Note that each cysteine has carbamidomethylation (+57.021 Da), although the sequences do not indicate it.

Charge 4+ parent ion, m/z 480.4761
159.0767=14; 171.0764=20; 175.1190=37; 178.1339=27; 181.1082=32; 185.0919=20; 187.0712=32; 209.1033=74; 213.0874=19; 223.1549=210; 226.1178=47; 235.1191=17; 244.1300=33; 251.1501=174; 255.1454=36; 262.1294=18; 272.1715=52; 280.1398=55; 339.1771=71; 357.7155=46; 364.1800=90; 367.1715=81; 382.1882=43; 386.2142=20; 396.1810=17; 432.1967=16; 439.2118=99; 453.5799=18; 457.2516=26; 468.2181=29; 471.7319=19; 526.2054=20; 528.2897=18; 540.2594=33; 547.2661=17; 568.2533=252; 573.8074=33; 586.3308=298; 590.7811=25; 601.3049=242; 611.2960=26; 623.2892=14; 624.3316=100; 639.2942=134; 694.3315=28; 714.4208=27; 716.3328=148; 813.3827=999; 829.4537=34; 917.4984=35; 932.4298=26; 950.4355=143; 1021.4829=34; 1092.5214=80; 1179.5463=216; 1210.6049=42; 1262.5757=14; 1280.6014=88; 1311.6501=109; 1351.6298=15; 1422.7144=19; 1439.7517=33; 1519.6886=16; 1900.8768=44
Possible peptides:
1. HIMGEATSAAHPDGSANPR - 99%
Calculated monoisotopic mass: 1917.8752 Da
Error: +0.1 ppm
Intensity explained: 74%
Bond coverage: 16 of 18
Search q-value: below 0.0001
Taxon: Sordaria macrospora
Neutral mass: 1917.875 Da
Residues the ladder does not order: H1-I2, G14-S15
Peaks accounted for: 813.3827 [y8] | 568.2533 [b5] | 601.3049 [y6] | 1179.5463 [y12] | 223.1549 [a2] | 251.1501 [b2] | 716.3328 [y7] | 950.4355 [y9] | 639.2942 [b6] | 439.2118 [b4] | 364.1800 [b3-18] | 1280.6014 [y13] | 367.1715 [internal SAAH] | 1092.5214 [y11] | 209.1033 [internal AH] | 280.1398 [internal AAH] | 272.1715 [y2] | 382.1882 [b3] | 175.1190 [y1] | 255.1454 [y2-17] | 1021.4829 [y10] | 540.2594 [a5] | 181.1082 [internal AH-28] | 187.0712 [internal GE] | 611.2960 [a6] | 457.2516 [y4] | 932.4298 [y9-18] | 185.0919 [internal PD-28] | 386.2142 [y3] | 213.0874 [internal PD] | 235.1191 [internal HP] | 1519.6886 [y16-18] | 1351.6298 [y14] | 159.0767 [internal SA] | 1262.5757 [y13-18]

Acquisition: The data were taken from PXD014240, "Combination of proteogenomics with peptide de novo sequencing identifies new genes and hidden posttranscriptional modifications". The sample material stems from Sordaria macrospora. Sample conditions: strain: R19027 (wild type); genotype: wild type; genome: PRJNA391581; material: mycelium; time: 7 days; medium: BMM liquid medium; method: trypsin digestion, pH 8. Proteins were digested with trypsin.